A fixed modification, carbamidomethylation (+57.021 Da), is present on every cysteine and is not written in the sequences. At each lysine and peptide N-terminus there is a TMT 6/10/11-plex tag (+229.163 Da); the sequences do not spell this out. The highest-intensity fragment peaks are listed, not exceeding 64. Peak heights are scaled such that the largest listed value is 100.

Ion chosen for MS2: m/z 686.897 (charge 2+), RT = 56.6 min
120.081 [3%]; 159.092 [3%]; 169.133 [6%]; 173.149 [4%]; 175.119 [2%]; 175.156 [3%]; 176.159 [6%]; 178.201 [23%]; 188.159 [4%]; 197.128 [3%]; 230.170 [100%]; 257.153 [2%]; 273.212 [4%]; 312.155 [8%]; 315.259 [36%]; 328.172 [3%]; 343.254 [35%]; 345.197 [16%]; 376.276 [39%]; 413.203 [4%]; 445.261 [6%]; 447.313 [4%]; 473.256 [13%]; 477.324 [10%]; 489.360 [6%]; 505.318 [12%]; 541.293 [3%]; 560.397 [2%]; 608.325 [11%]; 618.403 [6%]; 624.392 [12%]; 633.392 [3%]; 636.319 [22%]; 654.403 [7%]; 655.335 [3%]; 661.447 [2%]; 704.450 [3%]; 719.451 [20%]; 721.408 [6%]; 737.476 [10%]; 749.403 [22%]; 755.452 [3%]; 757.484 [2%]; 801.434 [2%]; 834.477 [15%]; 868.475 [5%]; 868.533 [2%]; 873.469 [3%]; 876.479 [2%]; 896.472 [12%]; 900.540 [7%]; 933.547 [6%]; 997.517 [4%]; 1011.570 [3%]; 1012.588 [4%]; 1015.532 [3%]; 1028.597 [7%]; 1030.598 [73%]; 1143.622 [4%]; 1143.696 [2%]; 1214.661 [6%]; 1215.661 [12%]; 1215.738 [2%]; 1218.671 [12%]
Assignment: DQYLFTK
ID confidence: 99%
Lower-ranked matches: none in contention
Molecular formula: C59[13C]8H103N11[15N]2O17
Theoretical neutral mass: 1371.7804 Da
Backbone bonds with an ion: 6 of 6
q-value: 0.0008
Source protein: Mitochondrial inner membrane m-AAA protease component paraplegin (Spg7, Q3ULF4)
Location: 613-619
Organism: Mus musculus
Neutral mass: 1371.779 Da
Ions assigned:
* 230.170 = whole tag
* 376.276 = y1+
* 749.403 = b4+
* 636.319 = b3+
* 345.197 = b1+
* 473.256 = b2+
* 624.392 = y3+
* 896.472 = b5+
* 608.325 = a3+
* 737.476 = y4+
* 477.324 = y2+
* 900.540 = y5+
* 1028.597 = y6+
* 721.408 = a4+
* 445.261 = a2+
* 868.475 = a5+
* 997.517 = b6+
* 1011.570 = y6-NH3+
* 120.081 = F immonium

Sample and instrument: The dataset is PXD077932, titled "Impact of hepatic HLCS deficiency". Biological source: Mus musculus. enzyme=trypsin. Fragmentation: HCD; instrument: Orbitrap Fusion Lumos.